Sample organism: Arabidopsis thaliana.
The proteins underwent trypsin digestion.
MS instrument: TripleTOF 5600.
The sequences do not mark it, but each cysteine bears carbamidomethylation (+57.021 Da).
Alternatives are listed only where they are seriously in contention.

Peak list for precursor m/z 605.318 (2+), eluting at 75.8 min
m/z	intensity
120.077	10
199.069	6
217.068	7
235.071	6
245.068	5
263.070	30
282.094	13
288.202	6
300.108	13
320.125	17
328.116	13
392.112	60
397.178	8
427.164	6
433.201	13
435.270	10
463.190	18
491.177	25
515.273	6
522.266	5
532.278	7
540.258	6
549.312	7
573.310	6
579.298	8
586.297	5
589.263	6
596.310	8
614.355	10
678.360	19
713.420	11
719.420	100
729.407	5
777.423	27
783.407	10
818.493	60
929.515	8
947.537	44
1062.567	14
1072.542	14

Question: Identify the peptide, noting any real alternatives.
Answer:
1. M[+15.9949]DEVIGNFLR (very likely)

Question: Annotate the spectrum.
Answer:
288.20 → y(2)
435.27 → y(3)
549.31 → y(4)
719.42 → y(6)
818.49 → y(7)
947.54 → y(8)
1062.57 → y(9)
263.07 → b(2)
392.11 → b(3)
491.18 → b(4)
532.28 → y(4)-NH3
929.52 → y(8)-H2O
328.12 → b(3)-CH4SO
235.07 → a(2)

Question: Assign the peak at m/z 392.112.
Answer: At m/z 392.112: b(3), corresponding to the first 3 residues (MDE), charge 1+.